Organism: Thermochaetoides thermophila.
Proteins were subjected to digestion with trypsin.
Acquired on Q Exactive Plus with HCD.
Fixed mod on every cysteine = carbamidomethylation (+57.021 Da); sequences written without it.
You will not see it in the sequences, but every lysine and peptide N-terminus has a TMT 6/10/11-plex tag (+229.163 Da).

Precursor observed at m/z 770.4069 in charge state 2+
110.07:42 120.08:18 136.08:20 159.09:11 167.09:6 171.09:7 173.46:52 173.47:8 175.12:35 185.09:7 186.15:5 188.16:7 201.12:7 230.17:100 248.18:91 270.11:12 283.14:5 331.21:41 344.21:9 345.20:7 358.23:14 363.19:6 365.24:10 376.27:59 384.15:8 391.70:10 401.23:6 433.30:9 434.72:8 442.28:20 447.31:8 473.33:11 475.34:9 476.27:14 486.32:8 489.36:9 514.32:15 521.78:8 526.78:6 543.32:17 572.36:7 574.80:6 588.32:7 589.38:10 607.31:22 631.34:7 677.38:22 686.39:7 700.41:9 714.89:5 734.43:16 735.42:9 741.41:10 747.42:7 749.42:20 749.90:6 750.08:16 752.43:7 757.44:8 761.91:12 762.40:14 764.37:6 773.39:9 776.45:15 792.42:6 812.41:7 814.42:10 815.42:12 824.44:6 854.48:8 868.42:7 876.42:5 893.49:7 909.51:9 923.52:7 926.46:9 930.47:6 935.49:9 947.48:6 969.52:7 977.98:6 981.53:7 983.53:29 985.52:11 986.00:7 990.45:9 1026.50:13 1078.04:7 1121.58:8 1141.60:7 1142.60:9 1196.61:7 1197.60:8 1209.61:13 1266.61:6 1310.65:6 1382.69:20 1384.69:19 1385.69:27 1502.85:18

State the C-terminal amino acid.
R (arginine).

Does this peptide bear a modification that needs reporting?
None.

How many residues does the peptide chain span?
13 amino acid residues.

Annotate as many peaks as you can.
ion	m/z
y1	175.12
y3	331.21
y8	764.37
y10	1026.50
y12	1196.61
b1	344.21
b2	401.23
b3	514.32
b4	677.38
b5	776.45
b6	923.52
b10	1209.61
b11	1266.61
y11-H2O	1121.58
a3	486.32
p-NH3^2	761.91
Imm-F	120.08
Imm-Y	136.08
whole tag	230.17
p-NH3^2+i	762.40
y12+i	1197.60

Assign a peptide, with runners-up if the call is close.
1) NGIYVFGGGDGVR (confidence 99%)

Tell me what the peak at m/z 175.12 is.
m/z 175.12 represents y1, namely the last residue (R), charge 1+.